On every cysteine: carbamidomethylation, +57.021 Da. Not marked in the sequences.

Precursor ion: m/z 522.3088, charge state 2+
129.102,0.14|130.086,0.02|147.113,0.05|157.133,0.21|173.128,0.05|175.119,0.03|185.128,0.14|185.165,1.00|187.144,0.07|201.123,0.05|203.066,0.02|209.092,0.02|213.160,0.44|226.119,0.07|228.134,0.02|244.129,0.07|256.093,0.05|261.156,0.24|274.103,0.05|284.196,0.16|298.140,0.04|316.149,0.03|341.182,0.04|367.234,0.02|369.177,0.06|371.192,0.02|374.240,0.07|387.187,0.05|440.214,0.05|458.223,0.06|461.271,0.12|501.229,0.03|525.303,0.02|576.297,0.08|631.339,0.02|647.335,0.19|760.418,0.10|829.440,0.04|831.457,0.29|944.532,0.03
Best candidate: VIAIADSLNK
Assignment confidence: 0.99
Intensity explained: 87%
Backbone bonds with an ion: 9 of 9
Species: Synechococcus elongatus
Observed mass: 1042.603 Da
Residues whose order the peaks leave open: none
Matched peaks:
129.102,0.14 y1-H2O|130.086,0.02 y1-NH3|147.113,0.05 y1|157.133,0.21 internal IA-CO|173.128,0.05 internal SL-CO|175.119,0.03 ?|185.128,0.14 internal IA|185.165,1.00 a2|187.144,0.07 ?|201.123,0.05 internal SL|203.066,0.02 internal DS|209.092,0.02 ?|213.160,0.44 b2|226.119,0.07 ?|228.134,0.02 internal LN|244.129,0.07 y2-NH3|256.093,0.05 internal ADS-H2O|261.156,0.24 y2|274.103,0.05 internal ADS|284.196,0.16 b3|298.140,0.04 internal DSL-H2O|316.149,0.03 internal DSL|341.182,0.04 ?|367.234,0.02 ?|369.177,0.06 ?|371.192,0.02 internal AIAD|374.240,0.07 y3|387.187,0.05 internal IADS|440.214,0.05 ?|458.223,0.06 ?|461.271,0.12 y4|501.229,0.03 ?|525.303,0.02 ?|576.297,0.08 y5|631.339,0.02 ?|647.335,0.19 y6|760.418,0.10 y7|829.440,0.04 ?|831.457,0.29 y8|944.532,0.03 y9

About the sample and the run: Taxon: Synechococcus elongatus PCC 7942 = FACHB-805. The sample: strain: PCC 7942; material: isolated thylakoid membranes; genotype: wild type; medium: BG11; treatment: growth light (40 µmol photons m-2 s-1); time: 14 days. Proteolytic enzyme: trypsin. Tandem mass spectra were obtained on Q Exactive.